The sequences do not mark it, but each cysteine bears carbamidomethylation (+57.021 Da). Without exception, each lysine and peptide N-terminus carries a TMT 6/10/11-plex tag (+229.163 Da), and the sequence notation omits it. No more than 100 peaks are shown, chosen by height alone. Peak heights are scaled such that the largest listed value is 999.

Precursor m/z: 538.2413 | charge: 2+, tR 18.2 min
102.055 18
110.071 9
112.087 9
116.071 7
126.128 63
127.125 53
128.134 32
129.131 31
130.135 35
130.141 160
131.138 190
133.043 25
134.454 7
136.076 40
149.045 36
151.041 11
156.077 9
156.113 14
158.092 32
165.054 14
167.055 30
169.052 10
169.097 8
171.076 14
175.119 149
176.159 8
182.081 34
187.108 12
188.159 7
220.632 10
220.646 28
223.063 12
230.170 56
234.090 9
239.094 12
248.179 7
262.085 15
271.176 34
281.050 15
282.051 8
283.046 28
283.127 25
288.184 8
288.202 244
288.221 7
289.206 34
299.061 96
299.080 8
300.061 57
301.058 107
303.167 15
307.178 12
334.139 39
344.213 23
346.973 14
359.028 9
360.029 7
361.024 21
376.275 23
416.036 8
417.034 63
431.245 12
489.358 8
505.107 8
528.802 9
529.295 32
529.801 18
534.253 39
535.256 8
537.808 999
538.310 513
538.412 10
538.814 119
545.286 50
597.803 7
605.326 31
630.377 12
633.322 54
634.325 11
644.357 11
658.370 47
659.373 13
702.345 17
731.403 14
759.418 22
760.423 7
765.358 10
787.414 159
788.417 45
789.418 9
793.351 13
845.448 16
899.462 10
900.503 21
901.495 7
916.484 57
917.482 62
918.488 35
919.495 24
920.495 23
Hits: {"SCGVCTY": "70%"}
Neutral mass: 1074.468 Da
What each peak is: tag reporter at 131.138 | tag reporter at 130.141 | tag reporter at 126.128 | intact tag at 230.170 | b4 at 633.322 | tag reporter at 127.125 | imm Y at 136.076 | b3 at 534.253 | tag reporter at 130.135 | y1 at 182.081 | tag reporter at 128.134 | tag reporter at 129.131 | a4 at 605.326 | y2 at 283.127 | imm C(cam) at 133.043 | b5 at 793.351 | b4 13C at 634.325 | a5 at 765.358 | b3 13C at 535.256

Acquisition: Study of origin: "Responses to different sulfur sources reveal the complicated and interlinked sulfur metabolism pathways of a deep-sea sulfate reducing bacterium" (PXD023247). The sample was prepared from Oceanidesulfovibrio marinus. Sample details: run type: fraction series; strain: CS1; material: cells. Protease used: trypsin. Precursors were fragmented using HCD; instrument: Q Exactive Plus.